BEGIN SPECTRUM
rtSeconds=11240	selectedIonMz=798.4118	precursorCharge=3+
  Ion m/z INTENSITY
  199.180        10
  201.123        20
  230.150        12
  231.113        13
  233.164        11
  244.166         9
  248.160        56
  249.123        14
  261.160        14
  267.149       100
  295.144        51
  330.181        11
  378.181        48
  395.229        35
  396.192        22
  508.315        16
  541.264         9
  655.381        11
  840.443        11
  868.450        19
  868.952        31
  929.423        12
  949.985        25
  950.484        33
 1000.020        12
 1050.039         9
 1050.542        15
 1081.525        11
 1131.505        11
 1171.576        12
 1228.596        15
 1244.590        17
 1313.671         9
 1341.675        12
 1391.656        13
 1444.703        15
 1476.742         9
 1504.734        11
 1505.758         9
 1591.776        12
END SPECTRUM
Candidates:
1) FFTVYGPWGRPDMALFLFTK: 0.90
PTMs: none
Molecular formula: C119H165N25O26S
Precursor mass error: +2.4 ppm
Backbone bonds with an ion: 8 of 19
From protein: NAD-dependent epimerase/dehydratase family protein (CT0230, Q8KFU2)
Protein positions: 194-213
Protein's organism: Chlorobaculum tepidum
Neutral mass: 2392.214 Da
Residues the ladder does not order: G6-L15, T19-K20
Peak assignments: internal TV at 201.123, y2-H2O at 230.150, internal FT-H2O at 231.113, internal LF-CO at 233.164, y2 at 248.160, internal FT at 249.123, internal LF at 261.160, a2 at 267.149, b2 at 295.144, b3-H2O at 378.181, y3 at 395.229, b3 at 396.192, y4 at 508.315, y5 at 655.381, y15 2+ at 868.450, y15 2+ 13C at 868.952, y16 2+ at 949.985, y16 2+ 13C at 950.484, y18 2+ at 1050.039, y18 2+ 13C at 1050.542

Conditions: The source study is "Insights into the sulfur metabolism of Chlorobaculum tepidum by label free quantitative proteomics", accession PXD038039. The sample was sourced from Chlorobaculum tepidum TLS. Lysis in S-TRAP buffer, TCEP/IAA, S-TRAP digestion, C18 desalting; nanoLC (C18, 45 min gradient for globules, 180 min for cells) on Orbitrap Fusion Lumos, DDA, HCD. Experimental condition: material: whole cell lysate; time: 20 hours post incubation. Protease: trypsin. Precursor fragmentation: HCD.